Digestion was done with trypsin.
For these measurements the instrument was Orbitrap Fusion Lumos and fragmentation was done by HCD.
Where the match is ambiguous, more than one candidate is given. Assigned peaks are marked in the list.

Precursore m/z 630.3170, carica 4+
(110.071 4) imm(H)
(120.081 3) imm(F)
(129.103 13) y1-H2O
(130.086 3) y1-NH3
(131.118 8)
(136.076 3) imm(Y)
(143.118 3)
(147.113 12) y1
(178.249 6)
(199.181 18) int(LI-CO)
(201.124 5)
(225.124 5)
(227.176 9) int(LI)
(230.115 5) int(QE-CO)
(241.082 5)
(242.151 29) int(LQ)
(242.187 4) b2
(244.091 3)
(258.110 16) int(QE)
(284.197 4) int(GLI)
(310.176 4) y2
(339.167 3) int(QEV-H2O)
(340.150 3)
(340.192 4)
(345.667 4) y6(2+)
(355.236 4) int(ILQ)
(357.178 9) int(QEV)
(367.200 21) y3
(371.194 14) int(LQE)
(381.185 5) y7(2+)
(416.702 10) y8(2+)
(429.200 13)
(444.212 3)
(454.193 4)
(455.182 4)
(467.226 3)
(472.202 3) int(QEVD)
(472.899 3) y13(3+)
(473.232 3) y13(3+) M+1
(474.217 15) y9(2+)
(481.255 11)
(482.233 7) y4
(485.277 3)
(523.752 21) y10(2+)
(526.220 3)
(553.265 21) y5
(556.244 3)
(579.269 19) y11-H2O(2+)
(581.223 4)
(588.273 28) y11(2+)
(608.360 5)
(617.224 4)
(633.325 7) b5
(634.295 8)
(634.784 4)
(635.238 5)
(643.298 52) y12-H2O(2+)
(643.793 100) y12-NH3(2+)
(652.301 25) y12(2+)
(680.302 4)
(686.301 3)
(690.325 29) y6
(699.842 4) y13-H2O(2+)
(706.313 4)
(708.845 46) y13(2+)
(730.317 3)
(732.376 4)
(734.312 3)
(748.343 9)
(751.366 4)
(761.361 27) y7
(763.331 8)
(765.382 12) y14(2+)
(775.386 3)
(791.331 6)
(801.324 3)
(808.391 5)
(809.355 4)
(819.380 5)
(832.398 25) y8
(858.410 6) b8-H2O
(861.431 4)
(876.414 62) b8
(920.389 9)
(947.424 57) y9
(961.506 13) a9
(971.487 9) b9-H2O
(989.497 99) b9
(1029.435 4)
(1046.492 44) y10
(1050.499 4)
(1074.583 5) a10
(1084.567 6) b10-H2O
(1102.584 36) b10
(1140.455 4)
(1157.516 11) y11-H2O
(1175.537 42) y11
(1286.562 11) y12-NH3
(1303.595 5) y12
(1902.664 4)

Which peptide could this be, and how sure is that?
IKEFDDAGLILQEVDAAHADGYK, confident

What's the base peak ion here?
That's y12-NH3(2+) at m/z 643.793, in other words the last 12 residues (QEVDAAHADGYK), charge 2+ after loss of ammonia.